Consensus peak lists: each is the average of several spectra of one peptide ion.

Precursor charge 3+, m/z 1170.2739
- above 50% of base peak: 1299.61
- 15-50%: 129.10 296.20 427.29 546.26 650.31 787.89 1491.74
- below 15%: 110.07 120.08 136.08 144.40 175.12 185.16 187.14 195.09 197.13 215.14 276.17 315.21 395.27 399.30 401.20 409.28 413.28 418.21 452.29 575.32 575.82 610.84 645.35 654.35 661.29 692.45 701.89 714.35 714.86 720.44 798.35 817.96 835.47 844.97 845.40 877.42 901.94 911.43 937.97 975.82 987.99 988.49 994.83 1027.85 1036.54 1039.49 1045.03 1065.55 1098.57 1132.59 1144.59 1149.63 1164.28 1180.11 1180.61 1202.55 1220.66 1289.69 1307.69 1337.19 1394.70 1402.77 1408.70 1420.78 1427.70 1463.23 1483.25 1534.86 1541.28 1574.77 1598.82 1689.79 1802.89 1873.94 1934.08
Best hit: ITVLVGHDSN(+0.98)IASLLTALDFKPYQLHDQNER
Match probability: 99%
Formula: C156H246N42O50 | Share of listed intensity explained: 65% | Bond coverage: 21 of 30 | Residues whose order the peaks leave open: V3-L4, V5-H7, S9-I11, S13-L15, T16-A17, N29-E30
Peak identities: {"Imm-H": 110.07, "Imm-F": 120.08, "Imm-Y": 136.08, "y1+": 175.12, "a2+": 187.14, "int GH": 195.09, "b2-H2O+": 197.13, "b2+": 215.14, "int FK": 276.17, "b3-H2O+": 296.20, "a4+": 399.30, "int TALD": 401.20, "b4-H2O+": 409.28, "int TVLV": 413.28, "y3+": 418.21, "b4+": 427.29, "y4+": 546.26, "y10++": 650.31, "y5+": 661.29, "a7+": 692.45, "y11++": 714.35, "y11++ isotope": 714.86, "b7+": 720.44, "y12++": 787.89, "y6+": 798.35, "b8+": 835.47, "y13++": 845.40, "y14++": 901.94, "y7+": 911.43, "y16++": 987.99, "y16++ isotope": 988.49, "y8+": 1039.49, "y30+++": 1132.59, "y19++": 1144.59, "prec-H2O+++": 1164.28, "y20++": 1180.11, "y20++ isotope": 1180.61, "y9+": 1202.55, "y10+": 1299.61, "y11+": 1427.70, "b15+": 1534.86, "y12+": 1574.77, "y13+": 1689.79, "y14+": 1802.89}

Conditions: The sample is from Escherichia coli. The fragmentation method was HCD.